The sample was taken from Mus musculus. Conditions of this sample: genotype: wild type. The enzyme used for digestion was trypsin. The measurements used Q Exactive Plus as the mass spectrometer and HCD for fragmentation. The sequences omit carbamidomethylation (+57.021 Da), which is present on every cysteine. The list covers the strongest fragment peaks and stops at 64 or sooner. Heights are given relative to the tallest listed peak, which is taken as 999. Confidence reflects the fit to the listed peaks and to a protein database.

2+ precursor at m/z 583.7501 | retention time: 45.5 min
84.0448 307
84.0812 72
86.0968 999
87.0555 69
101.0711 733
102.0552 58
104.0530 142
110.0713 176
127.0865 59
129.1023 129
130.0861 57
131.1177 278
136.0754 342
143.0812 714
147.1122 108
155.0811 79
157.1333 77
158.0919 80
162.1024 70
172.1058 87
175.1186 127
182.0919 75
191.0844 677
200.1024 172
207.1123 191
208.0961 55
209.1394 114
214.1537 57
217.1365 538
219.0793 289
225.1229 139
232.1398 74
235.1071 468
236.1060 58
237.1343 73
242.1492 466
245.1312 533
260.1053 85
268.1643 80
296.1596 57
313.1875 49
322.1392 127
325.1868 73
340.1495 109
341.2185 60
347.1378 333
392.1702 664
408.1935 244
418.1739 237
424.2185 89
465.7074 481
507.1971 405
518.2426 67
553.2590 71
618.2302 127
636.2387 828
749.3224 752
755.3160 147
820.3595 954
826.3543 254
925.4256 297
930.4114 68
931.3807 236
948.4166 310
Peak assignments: 175.12 y1 +R | 232.14 y2 +G | 392.17 y3 +C | 507.20 y4 +D | 636.24 y5 +E | 749.32 y6 +I | 820.36 y7 +A | 948.42 y8 +Q | 219.08 b2 +SM | 347.14 b3 +Q | 418.17 b4 +A | 158.09 y1-17 | 618.23 y5-18 | 930.41 y8-18 | 465.71 y8-18^2+ | 191.08 a2 | 172.11 internal QA-28 | 200.10 internal QA | 260.11 internal MQ | 313.19 internal QAI | 84.04 Imm-E-18 | 86.10 Imm-L/I | 101.07 Imm-Q | 102.06 Imm-E | 104.05 Imm-M
First choice: SMQAIEDCGR, probability 0.99
PTMs: only the fixed ones | Formula: C44H75N15O18S2 | Error: +0.0 ppm | Matched intensity: 57% | Bond coverage: 8 of 9 | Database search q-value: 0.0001 | Source protein: Long-chain-fatty-acid--CoA ligase 6 (Acsl6, Q91WC3) | Protein positions: 247-256 | Protein's organism: Mus musculus | Measured neutral mass: 1165.486 Da
Probably mixed in: LQVASDENYK, 2+, precursor 583.79. Ions: 147.11 y1 | 242.15 b2 | 341.22 b3 | 424.22 y3 | 553.26 y4 | 755.32 y6 | 826.35 y7 | 925.43 y8